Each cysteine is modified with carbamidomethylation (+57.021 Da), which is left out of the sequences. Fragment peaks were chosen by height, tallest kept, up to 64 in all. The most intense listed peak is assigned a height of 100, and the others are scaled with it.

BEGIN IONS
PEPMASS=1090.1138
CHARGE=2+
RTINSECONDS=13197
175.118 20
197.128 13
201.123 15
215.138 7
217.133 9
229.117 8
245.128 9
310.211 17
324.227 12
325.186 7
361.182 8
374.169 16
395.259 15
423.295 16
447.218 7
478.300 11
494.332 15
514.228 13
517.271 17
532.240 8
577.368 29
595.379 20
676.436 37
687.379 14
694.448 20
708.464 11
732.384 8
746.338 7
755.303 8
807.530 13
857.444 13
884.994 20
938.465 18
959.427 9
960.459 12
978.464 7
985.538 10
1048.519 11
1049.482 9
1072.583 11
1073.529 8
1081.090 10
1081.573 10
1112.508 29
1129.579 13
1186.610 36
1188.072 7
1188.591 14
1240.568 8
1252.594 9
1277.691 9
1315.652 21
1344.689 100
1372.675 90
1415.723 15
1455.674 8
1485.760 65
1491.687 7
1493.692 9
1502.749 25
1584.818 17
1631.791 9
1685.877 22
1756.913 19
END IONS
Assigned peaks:
y1: 175.118
y3: 361.182
y5: 517.271
y7: 687.379
y11: 985.538
y14: 1186.610
y15: 1315.652
y16: 1372.675
y17: 1485.760
y18: 1584.818
y19: 1685.877
y20: 1756.913
b2: 197.128
b3: 310.211
b4: 423.295
b5: 494.332
b6: 595.379
b7: 694.448
b8: 807.530
b6-H2O: 577.368
b7-H2O: 676.436
p-H2O++: 1081.090
int. TV: 201.123
int. PII: 324.227
Best candidate: VPIIATVIGEGGSGGALGIGVADR
P(correct): 0.90
Molecular formula: C95H163N27O31; Calculated mass: 2178.2008 Da; Precursor error: +5.6 ppm; Explained intensity: 51%; Bond coverage: 14 of 23; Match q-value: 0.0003

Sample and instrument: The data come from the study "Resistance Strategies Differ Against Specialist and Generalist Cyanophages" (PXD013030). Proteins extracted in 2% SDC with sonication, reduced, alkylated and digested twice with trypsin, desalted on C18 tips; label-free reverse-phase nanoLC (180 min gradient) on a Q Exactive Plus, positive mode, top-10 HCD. The sample: organism: Synechococcus; treatment: cyanophage infection. Digestion protease: trypsin. Peptides were fragmented with HCD.